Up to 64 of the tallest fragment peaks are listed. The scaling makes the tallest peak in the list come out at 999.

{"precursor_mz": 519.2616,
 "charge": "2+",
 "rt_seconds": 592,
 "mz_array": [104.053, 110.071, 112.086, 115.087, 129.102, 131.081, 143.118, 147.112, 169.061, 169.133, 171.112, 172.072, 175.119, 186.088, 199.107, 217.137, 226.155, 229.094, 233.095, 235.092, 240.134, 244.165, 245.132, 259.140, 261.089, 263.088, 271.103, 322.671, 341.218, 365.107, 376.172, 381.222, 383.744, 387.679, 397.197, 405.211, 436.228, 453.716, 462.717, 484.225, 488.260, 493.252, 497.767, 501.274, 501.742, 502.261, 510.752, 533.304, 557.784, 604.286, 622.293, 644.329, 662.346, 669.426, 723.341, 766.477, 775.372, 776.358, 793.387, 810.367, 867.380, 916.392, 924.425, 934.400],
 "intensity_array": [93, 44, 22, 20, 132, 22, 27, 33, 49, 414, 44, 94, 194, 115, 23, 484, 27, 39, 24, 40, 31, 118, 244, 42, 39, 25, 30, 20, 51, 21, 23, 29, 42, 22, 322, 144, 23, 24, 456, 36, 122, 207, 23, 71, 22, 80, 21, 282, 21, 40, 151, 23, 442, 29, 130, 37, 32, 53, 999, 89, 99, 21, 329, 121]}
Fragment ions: 104.053 [imm. M] | 112.086 [imm. R-NH3] | 175.119 [y1+] | 217.137 [a2+] | 233.095 [int(ME-CO)] | 235.092 [int(MM-CO)] | 245.132 [b2+] | 261.089 [int(ME)] | 263.088 [int(MM)] | 322.671 [y5-H2O++] | 376.172 [b3+] | 397.197 [y6++] | 405.211 [y3+] | 453.716 [y7-H2O++] | 462.717 [y7++] | 533.304 [y4+] | 662.346 [y5+] | 775.372 [y6-H2O+] | 776.358 [y6-NH3+] | 793.387 [y6+] | 924.425 [y7+]
Proposed sequence: LMMEKTER
Probability correct: 99%
Mods: none; Calculated mass: 1036.5045 Da; Mass error: +4.0 ppm; Intensity explained: 60%; From protein: Uncharacterized protein (Amuc_2141, B2UPS1); Organism: Akkermansia muciniphila; Order taken from the database: T6-E7

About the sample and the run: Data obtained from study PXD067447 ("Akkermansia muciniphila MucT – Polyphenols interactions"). The origin of the sample is Akkermansia muciniphila ATCC BAA-835. Proteins were subjected to digestion with trypsin. Tandem mass spectra were obtained on Orbitrap Exploris 480 by means of HCD fragmentation.